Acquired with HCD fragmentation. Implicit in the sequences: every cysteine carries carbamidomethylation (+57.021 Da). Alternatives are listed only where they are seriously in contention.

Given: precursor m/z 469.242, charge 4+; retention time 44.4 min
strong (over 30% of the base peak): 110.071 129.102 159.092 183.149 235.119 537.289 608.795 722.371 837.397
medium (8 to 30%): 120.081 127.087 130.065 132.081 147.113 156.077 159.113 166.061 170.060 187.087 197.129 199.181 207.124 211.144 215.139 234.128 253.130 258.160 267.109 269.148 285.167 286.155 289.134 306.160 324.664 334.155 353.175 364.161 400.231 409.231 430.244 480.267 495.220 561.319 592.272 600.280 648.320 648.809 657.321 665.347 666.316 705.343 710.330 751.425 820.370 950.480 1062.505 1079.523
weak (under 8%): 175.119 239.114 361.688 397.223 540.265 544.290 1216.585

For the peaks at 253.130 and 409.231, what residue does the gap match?
The gap amounts to 156.101; the matching residue is arginine (R) at residue mass 156.101.

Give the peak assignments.
y5 at 537.289, y2-H2O at 235.119, immonium H at 110.071, immonium W at 159.092, y7 at 722.371, y11++ at 608.795, y8 at 837.397, internal WF-CO at 306.160, y12++ at 657.321, y10 at 1079.523, y9 at 950.480, y1 at 156.077, y2 at 253.130, internal HE at 267.109, internal VW at 286.155, internal VW-CO at 258.160, immonium F at 120.081, y4 at 480.267, internal PHELD at 592.272, internal PHE at 364.161, y7-NH3 at 705.343, y3 at 409.231, b4 at 561.319, y6-NH3++ at 324.664, y8-NH3 at 820.370, y11-NH3++ at 600.280, y12-NH3++ at 648.809, y6-NH3 at 648.320, internal GAR at 285.167, y5++ at 269.148, b2-NH3 at 211.144, internal WF at 334.155, y6 at 665.347, y10-NH3 at 1062.505, internal HELD at 495.220, y7-NH3++ at 353.175, internal HE-CO at 239.114, b4-NH3 at 544.290, y10++ at 540.265, b3-NH3 at 397.223, y7++ at 361.688, y11 at 1216.585

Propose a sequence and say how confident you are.
KVWFPHELDGQGARPH 0.99

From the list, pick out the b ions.
b4.

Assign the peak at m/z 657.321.
For m/z 657.321, the assignment is y12++: the last 12 residues (PHELDGQGARPH), charge 2+.